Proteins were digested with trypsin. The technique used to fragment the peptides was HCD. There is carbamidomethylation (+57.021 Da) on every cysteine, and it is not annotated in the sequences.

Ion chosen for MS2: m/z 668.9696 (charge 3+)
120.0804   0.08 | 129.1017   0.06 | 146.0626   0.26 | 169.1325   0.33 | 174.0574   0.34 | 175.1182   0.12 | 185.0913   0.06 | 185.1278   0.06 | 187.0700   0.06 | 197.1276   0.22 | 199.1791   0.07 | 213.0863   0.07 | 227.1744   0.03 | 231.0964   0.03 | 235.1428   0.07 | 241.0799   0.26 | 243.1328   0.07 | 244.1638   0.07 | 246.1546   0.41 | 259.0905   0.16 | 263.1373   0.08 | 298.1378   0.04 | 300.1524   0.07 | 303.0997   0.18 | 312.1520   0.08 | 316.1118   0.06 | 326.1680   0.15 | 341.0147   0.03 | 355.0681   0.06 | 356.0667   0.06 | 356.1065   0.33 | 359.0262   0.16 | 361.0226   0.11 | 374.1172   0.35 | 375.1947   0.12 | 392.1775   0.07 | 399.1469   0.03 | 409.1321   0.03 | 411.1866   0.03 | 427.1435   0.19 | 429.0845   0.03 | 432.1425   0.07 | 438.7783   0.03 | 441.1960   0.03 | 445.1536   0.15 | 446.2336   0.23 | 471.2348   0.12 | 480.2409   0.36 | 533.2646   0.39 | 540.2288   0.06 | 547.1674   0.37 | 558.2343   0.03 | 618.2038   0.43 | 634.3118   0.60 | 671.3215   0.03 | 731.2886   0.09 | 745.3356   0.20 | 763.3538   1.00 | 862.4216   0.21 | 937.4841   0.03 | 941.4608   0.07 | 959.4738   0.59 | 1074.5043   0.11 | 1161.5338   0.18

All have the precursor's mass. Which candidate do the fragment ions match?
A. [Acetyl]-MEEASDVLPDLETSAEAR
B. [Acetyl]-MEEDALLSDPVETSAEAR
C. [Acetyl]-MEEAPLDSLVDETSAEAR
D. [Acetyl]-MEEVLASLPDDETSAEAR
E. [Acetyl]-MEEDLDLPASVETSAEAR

The answer is [Acetyl]-MEEDALLSDPVETSAEAR, option B. Counting the matched b and y ions gives 10 for A, 18 for B, 10 for C, 10 for D and 12 for E.

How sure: almost certain
Peak identities: 146.0626 -> a1, 169.1325 -> internal-PV-CO, 174.0574 -> b1, 175.1182 -> y1, 185.0913 -> internal-DP-CO, 185.1278 -> internal-AL, 187.0700 -> internal-DA, 197.1276 -> internal-PV, 199.1791 -> internal-LL-CO, 213.0863 -> internal-DP, 227.1744 -> internal-LL, 231.0964 -> internal-ET, 241.0799 -> internal-EE-H2O, 246.1546 -> y2, 259.0905 -> internal-EE, 300.1524 -> internal-DAL, 303.0997 -> b2, 312.1520 -> internal-DPV, 316.1118 -> internal-EDA, 326.1680 -> internal-PVE, 356.1065 -> internal-EED-H2O, 374.1172 -> internal-EED, 375.1947 -> y3, 432.1425 -> b3, 441.1960 -> internal-DPVE, 445.1536 -> internal-EEDA, 446.2336 -> y4, 471.2348 -> y9-H2O^2, 480.2409 -> y9^2, 533.2646 -> y5, 547.1674 -> b4, 618.2038 -> b5, 634.3118 -> y6, 731.2886 -> b6, 763.3538 -> y7, 862.4216 -> y8, 941.4608 -> y9-H2O, 959.4738 -> y9, 1074.5043 -> y10, 1161.5338 -> y11